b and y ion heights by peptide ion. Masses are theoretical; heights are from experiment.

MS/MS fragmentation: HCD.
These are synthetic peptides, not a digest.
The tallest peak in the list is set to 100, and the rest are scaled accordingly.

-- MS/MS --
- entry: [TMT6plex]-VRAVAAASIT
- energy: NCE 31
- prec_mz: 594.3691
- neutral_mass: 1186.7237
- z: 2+
mass | int | ion
120.066 | 6.00 | y1
233.150 | 9.00 | y2
363.745 | 2.00 | b5++
399.263 | 6.00 | b6++
434.782 | 17.00 | b7++
478.298 | 100.00 | b8++
534.840 | 52.00 | b9++
655.445 | 1.00 | b4
726.482 | 2.00 | b5
797.519 | 4.00 | b6
868.557 | 9.00 | b7
955.589 | 30.00 | b8
1068.673 | 2.00 | b9

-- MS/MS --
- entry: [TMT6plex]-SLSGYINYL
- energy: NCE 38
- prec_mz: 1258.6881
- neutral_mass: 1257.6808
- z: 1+
mass | int | ion
295.165 | 2.00 | y2
317.202 | 68.99 | b1
430.286 | 41.99 | b2
517.318 | 46.00 | b3
574.340 | 100.00 | b4
737.403 | 77.98 | b5
850.487 | 16.00 | b6
964.530 | 16.00 | b7
1127.593 | 2.00 | b8

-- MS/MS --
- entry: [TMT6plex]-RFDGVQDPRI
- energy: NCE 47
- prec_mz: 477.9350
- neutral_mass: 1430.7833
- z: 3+
mass | int | ion
132.102 | 2.00 | y1
193.639 | 18.01 | b1++
267.173 | 3.00 | b2++
288.203 | 6.00 | y2
324.687 | 91.02 | b3++
353.198 | 30.00 | b4++
385.256 | 100.00 | y3
402.732 | 7.00 | b5++
466.761 | 11.00 | b6++
524.275 | 7.00 | b7++
533.340 | 3.00 | b2
648.367 | 11.00 | b3
705.388 | 14.00 | b4
804.457 | 7.00 | b5

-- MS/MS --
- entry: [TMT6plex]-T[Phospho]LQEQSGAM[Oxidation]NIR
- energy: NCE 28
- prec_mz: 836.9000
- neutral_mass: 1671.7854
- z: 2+
mass | int | ion
175.119 | 41.99 | y1
288.203 | 21.00 | y2
402.246 | 12.00 | y3
411.184 | 100.00 | b1
524.268 | 18.99 | b2
549.281 | 10.00 | y4
652.327 | 33.01 | b3
677.340 | 13.00 | y6
781.369 | 30.00 | b4
892.431 | 28.00 | y8
909.428 | 18.99 | b5
1021.473 | 32.01 | y9
1124.519 | 9.00 | b8
1149.532 | 33.01 | y10
1262.616 | 56.01 | y11
1271.554 | 6.00 | b9
1498.681 | 11.00 | b11

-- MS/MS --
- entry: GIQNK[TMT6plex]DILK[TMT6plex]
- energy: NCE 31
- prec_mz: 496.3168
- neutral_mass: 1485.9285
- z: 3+
mass | int | ion
171.113 | 10.00 | b2
299.171 | 5.00 | b3
376.276 | 60.01 | y1
385.740 | 7.00 | b5++
443.253 | 5.00 | b6++
489.360 | 100.00 | y2
499.795 | 3.00 | b7++
537.868 | 16.00 | y5++
556.337 | 2.00 | b8++
594.889 | 43.99 | y6++
602.444 | 18.99 | y3
658.919 | 26.00 | y7++
717.471 | 26.00 | y4
885.499 | 5.00 | b6

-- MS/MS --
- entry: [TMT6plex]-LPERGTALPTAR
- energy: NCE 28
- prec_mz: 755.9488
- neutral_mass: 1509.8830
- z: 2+
mass | int | ion
175.119 | 100.00 | y1
246.156 | 10.00 | y2
343.254 | 81.98 | b1
444.257 | 22.00 | y4
471.778 | 18.01 | y9++
477.782 | 8.00 | b7++
534.324 | 9.00 | b8++
557.341 | 7.00 | y5
569.350 | 18.01 | b3
582.851 | 6.00 | b9++
584.825 | 32.01 | y11++
628.378 | 5.00 | y6
633.374 | 13.00 | b10++
668.893 | 15.00 | b11++
786.447 | 33.01 | y8
883.520 | 5.00 | b6
954.557 | 12.00 | b7
1067.641 | 25.00 | b8
1168.643 | 11.00 | y11
1265.741 | 10.00 | b10
1336.779 | 36.01 | b11

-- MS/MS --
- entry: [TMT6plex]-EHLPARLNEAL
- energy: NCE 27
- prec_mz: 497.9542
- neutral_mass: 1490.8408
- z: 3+
mass | int | ion
132.102 | 26.00 | y1
203.139 | 10.00 | y2
248.639 | 18.01 | b2++
305.182 | 25.00 | b3++
353.708 | 1.00 | b4++
359.213 | 5.00 | b1
442.253 | 33.01 | y8++
467.277 | 2.00 | b6++
496.272 | 96.00 | b2
498.795 | 7.00 | y9++
523.819 | 1.00 | b7++
580.841 | 8.00 | b8++
609.356 | 33.01 | b3
645.362 | 95.02 | b9++
680.880 | 100.00 | b10++
715.410 | 1.00 | y6
786.447 | 2.00 | y7
883.500 | 54.98 | y8

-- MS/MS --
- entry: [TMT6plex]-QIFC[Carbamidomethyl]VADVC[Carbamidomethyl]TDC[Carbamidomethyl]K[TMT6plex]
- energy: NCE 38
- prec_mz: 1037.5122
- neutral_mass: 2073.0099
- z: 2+
mass | int | ion
358.229 | 100.00 | b1
376.276 | 22.00 | y1
471.313 | 49.00 | b2
536.306 | 70.02 | y2
618.381 | 27.00 | b3
651.333 | 12.00 | y3
752.381 | 12.00 | y4
778.412 | 31.01 | b4
877.480 | 13.00 | b5
912.412 | 18.01 | y5
948.517 | 8.00 | b6
1011.480 | 20.00 | y6
1063.544 | 26.00 | b7
1126.507 | 9.00 | y7
1162.613 | 5.00 | b8
1197.544 | 10.00 | y8
1296.613 | 4.00 | y9
1322.643 | 2.00 | b9
1456.643 | 3.00 | y10
1538.718 | 2.00 | b11
1603.712 | 3.00 | y11
1716.796 | 2.00 | y12

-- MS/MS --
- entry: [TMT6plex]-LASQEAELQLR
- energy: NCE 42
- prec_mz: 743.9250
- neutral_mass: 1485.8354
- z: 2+
mass | int | ion
175.119 | 100.00 | y1
288.203 | 17.00 | y2
343.254 | 64.01 | b1
414.291 | 33.01 | b2
416.262 | 8.00 | y3
501.323 | 16.00 | b3
529.346 | 27.00 | y4
629.382 | 18.99 | b4
729.425 | 15.00 | y6
758.425 | 27.00 | b5
829.462 | 18.01 | b6
858.468 | 4.00 | y7
958.504 | 26.00 | b7
986.527 | 3.00 | y8
1071.588 | 4.00 | b8
1073.559 | 6.00 | y9
1144.596 | 11.00 | y10

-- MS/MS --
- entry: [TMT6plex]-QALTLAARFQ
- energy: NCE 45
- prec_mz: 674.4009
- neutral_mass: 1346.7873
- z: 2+
mass | int | ion
147.076 | 35.01 | y1
294.145 | 36.01 | y2
358.229 | 100.00 | b1
429.266 | 75.00 | b2
450.246 | 10.00 | y3
521.283 | 8.00 | y4
527.832 | 8.00 | b8++
542.350 | 52.98 | b3
592.320 | 10.00 | y5
601.366 | 1.00 | b9++
643.398 | 73.00 | b4
705.404 | 8.00 | y6
756.482 | 28.00 | b5
806.452 | 9.00 | y7
827.519 | 20.00 | b6
898.556 | 8.00 | b7
919.536 | 7.00 | y8
990.573 | 14.00 | y9

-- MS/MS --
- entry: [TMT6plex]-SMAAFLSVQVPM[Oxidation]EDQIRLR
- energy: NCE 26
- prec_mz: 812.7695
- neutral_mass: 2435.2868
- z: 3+
mass | int | ion
175.119 | 31.25 | y1
288.203 | 6.25 | y2
317.202 | 12.50 | b1
343.227 | 100.00 | y5++
400.741 | 18.75 | y6++
448.243 | 12.50 | b2
519.280 | 12.50 | b3
587.306 | 18.75 | y9++
590.317 | 37.50 | b4
685.447 | 12.50 | y5
737.385 | 56.25 | b5
800.474 | 6.25 | y6
850.469 | 37.50 | b6
937.501 | 37.50 | b7
1036.570 | 12.50 | b8
1131.595 | 6.25 | b18++
1164.628 | 25.00 | b9
1173.604 | 12.50 | y9
1263.697 | 18.75 | b10

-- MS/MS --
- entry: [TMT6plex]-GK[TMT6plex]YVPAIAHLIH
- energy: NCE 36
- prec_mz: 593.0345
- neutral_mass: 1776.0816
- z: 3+
mass | int | ion
156.077 | 72.02 | y1
269.161 | 18.99 | y2
322.728 | 1.00 | b2++
382.245 | 3.00 | y3
404.260 | 6.00 | b3++
453.794 | 18.99 | b4++
502.321 | 1.00 | b5++
519.304 | 1.00 | y4
537.839 | 36.01 | b6++
594.381 | 42.99 | b7++
629.900 | 100.00 | b8++
698.429 | 13.00 | b9++
754.971 | 3.00 | b10++
807.513 | 2.00 | b3
811.513 | 1.00 | b11++
906.581 | 5.00 | b4
1074.671 | 2.00 | b6
1187.755 | 2.00 | b7
1258.792 | 7.00 | b8